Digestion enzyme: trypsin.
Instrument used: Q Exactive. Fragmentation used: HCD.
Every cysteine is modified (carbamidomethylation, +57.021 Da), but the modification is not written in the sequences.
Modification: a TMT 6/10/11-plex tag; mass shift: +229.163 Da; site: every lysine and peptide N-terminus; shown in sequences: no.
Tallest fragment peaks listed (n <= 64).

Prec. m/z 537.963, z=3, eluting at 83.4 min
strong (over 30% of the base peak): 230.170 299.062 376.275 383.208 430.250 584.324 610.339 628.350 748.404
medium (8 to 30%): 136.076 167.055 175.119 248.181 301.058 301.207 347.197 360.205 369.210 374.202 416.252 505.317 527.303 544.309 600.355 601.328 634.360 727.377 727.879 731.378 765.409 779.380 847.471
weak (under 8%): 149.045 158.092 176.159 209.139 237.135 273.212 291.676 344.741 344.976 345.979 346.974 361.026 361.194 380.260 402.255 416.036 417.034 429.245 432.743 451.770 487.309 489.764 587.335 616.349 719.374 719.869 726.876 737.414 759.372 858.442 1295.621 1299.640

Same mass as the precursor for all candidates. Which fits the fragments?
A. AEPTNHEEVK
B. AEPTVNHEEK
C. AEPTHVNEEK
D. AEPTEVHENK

Answer C: AEPTHVNEEK. The b and y ion matches total 5 for A, 8 for B, 13 for C and 5 for D.

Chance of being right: 99%
Assignments: 209.14 internal HV-28, 230.17 tag ion, 237.14 internal HV, 273.21 a1, 301.21 b1, 374.20 b5-18^2, 376.28 y1, 383.21 b5^2, 402.26 a2, 430.25 b2, 432.74 b6^2, 487.31 y2-18, 489.76 b7^2, 505.32 y2, 527.30 b3, 600.36 a4, 610.34 b4-18, 616.35 y3-18, 628.35 b4, 634.36 y3, 731.38 y4-17, 737.41 a5, 748.40 y4, 765.41 b5, 847.47 y5